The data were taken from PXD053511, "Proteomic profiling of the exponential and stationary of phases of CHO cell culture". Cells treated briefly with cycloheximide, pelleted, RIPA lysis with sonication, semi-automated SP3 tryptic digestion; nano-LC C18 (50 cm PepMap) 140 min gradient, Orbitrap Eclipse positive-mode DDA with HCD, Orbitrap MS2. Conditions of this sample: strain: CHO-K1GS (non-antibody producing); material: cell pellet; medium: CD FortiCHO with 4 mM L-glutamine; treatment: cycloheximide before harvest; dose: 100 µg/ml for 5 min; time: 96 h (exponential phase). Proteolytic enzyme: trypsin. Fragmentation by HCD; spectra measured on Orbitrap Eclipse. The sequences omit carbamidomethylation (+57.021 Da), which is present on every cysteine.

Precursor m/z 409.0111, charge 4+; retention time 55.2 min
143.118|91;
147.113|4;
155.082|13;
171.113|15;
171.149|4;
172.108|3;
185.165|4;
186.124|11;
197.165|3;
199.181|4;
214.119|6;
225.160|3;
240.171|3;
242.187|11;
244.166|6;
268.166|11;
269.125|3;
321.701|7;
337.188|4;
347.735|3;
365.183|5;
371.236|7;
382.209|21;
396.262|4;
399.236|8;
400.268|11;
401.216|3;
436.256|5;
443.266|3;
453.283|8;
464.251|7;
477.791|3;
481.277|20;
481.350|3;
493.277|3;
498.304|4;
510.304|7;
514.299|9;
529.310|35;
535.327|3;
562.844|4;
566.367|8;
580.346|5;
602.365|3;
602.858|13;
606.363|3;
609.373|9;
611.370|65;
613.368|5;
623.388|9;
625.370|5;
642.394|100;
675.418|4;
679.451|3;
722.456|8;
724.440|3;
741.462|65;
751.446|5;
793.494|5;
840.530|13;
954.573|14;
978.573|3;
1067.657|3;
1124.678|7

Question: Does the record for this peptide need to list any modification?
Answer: No.

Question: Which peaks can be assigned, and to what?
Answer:
147.113 → y1 +K
244.166 → y2 +P
400.268 → y3 +R
529.310 → y4 +E
642.394 → y5 +L
321.701 → y5^2
741.462 → y6 +V
371.236 → y6^2
840.530 → y7 +V
954.573 → y8 +N
477.791 → y8^2
1067.657 → y9 +L
1124.678 → y10 +G
562.844 → y10^2
611.370 → y11^2 +P
675.418 → y12^2 +K
171.113 → b2 +GL
566.367 → b6
679.451 → b7 +L
793.494 → b8 +N
625.370 → y5-NH3
724.440 → y6-NH3
602.365 → y11-H2O^2
602.858 → y11-NH3^2
143.118 → a2
155.082 → int PG
186.124 → int NV-CO
214.119 → int NV
242.187 → int LK
268.166 → int PGL
382.209 → int PGLN
396.262 → int LKPG
399.236 → int LER
481.277 → int PGLNV
498.304 → int VLER
580.346 → int PGLNVV

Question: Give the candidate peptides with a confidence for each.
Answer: GLLKPGLNVVLERPK (0.99)